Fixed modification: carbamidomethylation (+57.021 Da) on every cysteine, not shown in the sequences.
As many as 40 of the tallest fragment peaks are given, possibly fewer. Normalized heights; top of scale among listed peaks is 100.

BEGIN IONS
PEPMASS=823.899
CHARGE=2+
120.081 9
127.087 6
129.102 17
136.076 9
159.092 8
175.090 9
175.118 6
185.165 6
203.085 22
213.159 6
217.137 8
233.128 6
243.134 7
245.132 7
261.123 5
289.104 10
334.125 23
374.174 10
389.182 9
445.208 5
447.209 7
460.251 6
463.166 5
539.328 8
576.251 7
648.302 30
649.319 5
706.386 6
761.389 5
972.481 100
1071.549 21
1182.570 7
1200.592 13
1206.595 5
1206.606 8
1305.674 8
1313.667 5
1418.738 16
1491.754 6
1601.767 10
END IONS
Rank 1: AMMIEVPNLPMDASK (prob. 99%)
Chemical formula: C70H119N17O22S3
Calculated monoisotopic mass: 1645.7878 Da
Organism: Nematostella vectensis
Observed mass: 1645.783 Da
Peak annotations: 972.481: y(9), 648.302: y(6), 334.125: b(3), 203.085: b(2), 1071.549: y(10), 129.102: y(1)-H2O, 1200.592: y(11), 374.174: int(MIE), 175.090: a(2), 217.137: int(MI-CO), 576.251: b(5), 243.134: int(IE), 245.132: int(MI), 447.209: b(4), 1313.667: y(12), 761.389: y(7)

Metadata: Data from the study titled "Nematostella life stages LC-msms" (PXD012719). The material is from Nematostella vectensis. The sample was digested using trypsin. The instrument in this experiment was Q Exactive. The peak lists were processed by MaxQuant, which moves fragments of known charge to their 1+ m/z.